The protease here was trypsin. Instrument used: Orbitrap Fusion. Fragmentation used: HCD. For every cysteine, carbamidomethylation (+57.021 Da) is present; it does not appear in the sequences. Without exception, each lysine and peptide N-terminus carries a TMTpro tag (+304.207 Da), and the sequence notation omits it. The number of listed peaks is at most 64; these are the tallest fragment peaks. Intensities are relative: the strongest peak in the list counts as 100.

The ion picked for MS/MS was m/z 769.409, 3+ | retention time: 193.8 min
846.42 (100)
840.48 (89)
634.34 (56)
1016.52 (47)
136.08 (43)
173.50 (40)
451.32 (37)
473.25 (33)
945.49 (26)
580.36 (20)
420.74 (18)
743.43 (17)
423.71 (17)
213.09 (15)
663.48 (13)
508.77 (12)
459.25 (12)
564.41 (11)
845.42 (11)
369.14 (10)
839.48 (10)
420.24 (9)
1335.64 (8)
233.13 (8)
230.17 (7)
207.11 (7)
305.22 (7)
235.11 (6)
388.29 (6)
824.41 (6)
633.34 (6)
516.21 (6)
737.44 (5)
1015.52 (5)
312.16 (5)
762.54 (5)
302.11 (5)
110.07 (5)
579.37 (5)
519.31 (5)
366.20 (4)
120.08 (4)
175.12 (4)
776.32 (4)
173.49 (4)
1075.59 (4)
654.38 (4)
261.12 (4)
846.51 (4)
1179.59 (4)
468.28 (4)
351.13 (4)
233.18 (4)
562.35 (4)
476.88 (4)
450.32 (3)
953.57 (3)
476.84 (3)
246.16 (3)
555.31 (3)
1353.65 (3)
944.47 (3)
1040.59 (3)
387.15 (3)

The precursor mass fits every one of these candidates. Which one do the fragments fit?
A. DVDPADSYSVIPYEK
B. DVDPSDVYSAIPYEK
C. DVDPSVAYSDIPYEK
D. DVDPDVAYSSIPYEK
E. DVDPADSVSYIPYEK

Candidate D: DVDPDVAYSSIPYEK. Matching b and y ions: 10 for A, 10 for B, 10 for C, 14 for D and 10 for E.

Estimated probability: 99%
Explained peaks:
136.08  imm Y
207.11  int. AY-CO
213.09  int. DP
233.13  int. PY-CO
235.11  int. AY
261.12  int. PY
305.22  whole tag
312.16  int. VDP
420.24  b1+
420.74  y4++
451.32  y1+
468.28  y5-H2O++
519.31  b2+
555.31  y7-H2O++
562.35  y2-H2O+
580.36  y2+
634.34  b3+
743.43  y3+
840.48  y4+
846.42  b5+
945.49  b6+
953.57  y5+
1016.52  b7+
1179.59  b8+
1335.64  b10-H2O+
1353.65  b10+